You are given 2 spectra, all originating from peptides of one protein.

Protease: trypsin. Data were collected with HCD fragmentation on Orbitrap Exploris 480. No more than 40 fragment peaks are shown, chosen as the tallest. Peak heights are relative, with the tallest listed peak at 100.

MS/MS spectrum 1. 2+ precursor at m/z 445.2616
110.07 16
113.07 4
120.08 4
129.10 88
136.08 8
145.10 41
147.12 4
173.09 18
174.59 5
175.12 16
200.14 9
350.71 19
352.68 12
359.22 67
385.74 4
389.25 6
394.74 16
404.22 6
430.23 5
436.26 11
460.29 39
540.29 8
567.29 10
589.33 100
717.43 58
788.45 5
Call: TAKEALTR (confident)
Peak identities: y5 at 589.33, y6²⁺ at 359.22, y6 at 717.43, a2 at 145.10, y4 at 460.29, y6-NH3²⁺ at 350.71, b2 at 173.09, y1 at 175.12, y7²⁺ at 394.74, parent-H2O²⁺ at 436.26, AK internal at 200.14, y3 at 389.25, b4 at 430.23, y7-H2O²⁺ at 385.74

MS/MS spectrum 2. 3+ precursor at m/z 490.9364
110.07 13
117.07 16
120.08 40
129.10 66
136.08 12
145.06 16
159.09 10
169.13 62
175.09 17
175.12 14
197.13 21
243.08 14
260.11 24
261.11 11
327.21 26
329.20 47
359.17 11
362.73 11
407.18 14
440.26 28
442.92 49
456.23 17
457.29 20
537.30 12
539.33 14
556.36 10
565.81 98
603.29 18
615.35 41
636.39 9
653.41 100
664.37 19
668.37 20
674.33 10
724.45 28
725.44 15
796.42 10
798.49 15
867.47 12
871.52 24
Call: GSPVGW(ox)FAPVKPGR (fairly confident)
Peak identities: y6 at 653.41, y10²⁺ at 565.81, PV-CO internal at 169.13, y12³⁺ at 442.92, y3 at 329.20, y11²⁺ at 615.35, imm(F) at 120.08, y4-NH3 at 440.26, y7 at 724.45, y6²⁺ at 327.21, y8 at 871.52, GW(ox) internal at 260.11, PV internal at 197.13, y4 at 457.29, PVGW(ox)F internal at 603.29, PVGW(ox) internal at 456.23, b2 at 145.06, a2 at 117.07, GW(ox)F internal at 407.18, y5-NH3 at 539.33, y1 at 175.12, y9²⁺ at 537.30, VGW(ox) internal at 359.17, y7²⁺ at 362.73, imm(W) at 159.09, PVGW(ox)FA internal at 674.33, y5 at 556.36, y6-NH3 at 636.39

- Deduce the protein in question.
  Large ribosomal subunit protein uL16 (rplP, A0A4P6HNT5, Solidesulfovibrio carbinolicus).

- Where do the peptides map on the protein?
  GSPVGWFAPVKPGR (88-101), TAKEALTR (113-120).

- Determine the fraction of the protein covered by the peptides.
  They cover 22 of 137 residues (16%).